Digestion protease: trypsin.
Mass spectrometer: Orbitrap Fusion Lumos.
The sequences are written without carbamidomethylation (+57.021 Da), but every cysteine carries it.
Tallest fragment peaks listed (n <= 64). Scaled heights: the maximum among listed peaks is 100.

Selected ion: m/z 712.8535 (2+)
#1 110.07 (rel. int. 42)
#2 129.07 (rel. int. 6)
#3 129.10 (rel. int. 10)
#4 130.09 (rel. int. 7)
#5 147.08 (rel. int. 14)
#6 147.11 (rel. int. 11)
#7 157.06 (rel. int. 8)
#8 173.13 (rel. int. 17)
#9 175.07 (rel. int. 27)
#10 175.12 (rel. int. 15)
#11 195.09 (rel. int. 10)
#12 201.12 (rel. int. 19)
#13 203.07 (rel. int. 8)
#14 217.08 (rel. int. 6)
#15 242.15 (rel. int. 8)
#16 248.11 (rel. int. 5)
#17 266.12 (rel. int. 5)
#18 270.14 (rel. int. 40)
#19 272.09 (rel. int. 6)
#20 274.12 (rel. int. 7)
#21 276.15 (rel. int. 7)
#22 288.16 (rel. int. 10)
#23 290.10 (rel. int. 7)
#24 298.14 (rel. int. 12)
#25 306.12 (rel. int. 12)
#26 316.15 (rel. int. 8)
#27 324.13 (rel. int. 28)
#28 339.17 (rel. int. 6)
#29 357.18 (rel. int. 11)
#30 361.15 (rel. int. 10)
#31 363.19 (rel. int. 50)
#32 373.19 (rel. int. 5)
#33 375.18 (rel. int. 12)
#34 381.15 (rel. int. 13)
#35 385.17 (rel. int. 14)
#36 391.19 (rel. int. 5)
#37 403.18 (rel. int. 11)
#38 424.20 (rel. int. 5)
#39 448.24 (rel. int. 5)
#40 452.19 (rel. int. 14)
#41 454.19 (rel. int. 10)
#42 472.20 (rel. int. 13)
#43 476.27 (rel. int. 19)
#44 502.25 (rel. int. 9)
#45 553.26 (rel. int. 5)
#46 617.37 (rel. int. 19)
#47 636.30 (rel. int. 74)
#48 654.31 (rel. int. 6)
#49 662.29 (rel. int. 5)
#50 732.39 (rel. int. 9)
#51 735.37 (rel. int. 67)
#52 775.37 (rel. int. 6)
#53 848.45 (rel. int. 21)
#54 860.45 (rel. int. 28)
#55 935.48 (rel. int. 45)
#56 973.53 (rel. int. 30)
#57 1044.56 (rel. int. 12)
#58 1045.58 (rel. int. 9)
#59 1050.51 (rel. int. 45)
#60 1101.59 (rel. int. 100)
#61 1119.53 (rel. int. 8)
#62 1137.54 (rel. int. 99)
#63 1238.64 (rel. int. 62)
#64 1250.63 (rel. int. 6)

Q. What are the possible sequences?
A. SSLSDSLVCISEK, 99%

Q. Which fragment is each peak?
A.
y1-H2O 129.10
y1-NH3 130.09
a2 147.08
y1 147.11
b2-H2O 157.06
int. SL-CO 173.13
b2 175.07
int. SL 201.12
int. SD 203.07
int. SE 217.08
b3-H2O 270.14
int. SDS-H2O 272.09
int. CI 274.12
y2 276.15
b3 288.16
int. SDS 290.10
int. LSD-H2O 298.14
int. LSD 316.15
b4-H2O 357.18
int. CIS 361.15
y3 363.19
int. LVC 373.19
b4 375.18
int. SLSD 403.18
b5-H2O 472.20
y4 476.27
y5 636.30
y6 735.37
y7 848.45
y8 935.48
y9 1050.51
y10-H2O 1119.53
y10 1137.54
y11 1250.63

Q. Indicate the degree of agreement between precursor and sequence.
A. Against the calculated m/z of 712.8505, the error is +4.2 ppm.

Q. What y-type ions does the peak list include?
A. y1, y2, y3, y4, y5, y6, y7, y8, y9, y10 and y11.

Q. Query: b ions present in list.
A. b2, b3 and b4.